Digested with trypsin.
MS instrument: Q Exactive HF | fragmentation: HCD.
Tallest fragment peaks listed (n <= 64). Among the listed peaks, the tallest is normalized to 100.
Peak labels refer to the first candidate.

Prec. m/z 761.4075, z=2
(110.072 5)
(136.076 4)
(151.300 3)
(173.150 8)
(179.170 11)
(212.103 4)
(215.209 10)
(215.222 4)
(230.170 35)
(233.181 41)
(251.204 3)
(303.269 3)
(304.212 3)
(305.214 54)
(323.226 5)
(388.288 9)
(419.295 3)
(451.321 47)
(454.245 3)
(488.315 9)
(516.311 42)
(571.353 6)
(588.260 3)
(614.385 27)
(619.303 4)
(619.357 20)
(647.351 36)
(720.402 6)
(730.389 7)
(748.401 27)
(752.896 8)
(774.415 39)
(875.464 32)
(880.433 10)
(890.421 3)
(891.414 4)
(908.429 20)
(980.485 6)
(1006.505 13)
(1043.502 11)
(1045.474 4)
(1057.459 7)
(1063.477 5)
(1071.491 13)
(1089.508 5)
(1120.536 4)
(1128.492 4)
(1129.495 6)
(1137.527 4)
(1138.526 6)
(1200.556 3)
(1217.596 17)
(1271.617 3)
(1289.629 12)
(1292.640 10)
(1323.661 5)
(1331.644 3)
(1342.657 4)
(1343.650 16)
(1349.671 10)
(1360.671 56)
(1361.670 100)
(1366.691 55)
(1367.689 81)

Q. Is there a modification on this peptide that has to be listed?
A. Yes, a TMTpro tag on the N-terminus, carbamidomethylation on C5 and a TMTpro tag on K7.

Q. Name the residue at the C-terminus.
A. K, lysine.

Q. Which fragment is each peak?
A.
m/z 451.321: y1+
m/z 614.385: y2+
m/z 774.415: y3+
m/z 875.464: y4+
m/z 1006.505: y5+
m/z 516.311: b2+
m/z 647.351: b3+
m/z 748.401: b4+
m/z 908.429: b5+
m/z 1071.491: b6+
m/z 730.389: b4-H2O+
m/z 890.421: b5-H2O+
m/z 488.315: a2+
m/z 619.357: a3+
m/z 720.402: a4+
m/z 880.433: a5+
m/z 1043.502: a6+
m/z 752.896: precursor-NH3++
m/z 136.076: immonium Y
m/z 305.214: tag ion

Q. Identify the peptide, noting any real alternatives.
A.
#1 [TMTpro]-PNMTC[Carbamidomethyl]YK[TMTpro] (confidence 99%)

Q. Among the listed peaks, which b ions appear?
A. b2, b3, b4, b5 and b6.

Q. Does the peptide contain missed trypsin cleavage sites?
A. There are none.

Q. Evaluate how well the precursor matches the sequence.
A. We calculate m/z 761.4061, so the error is +1.8 ppm.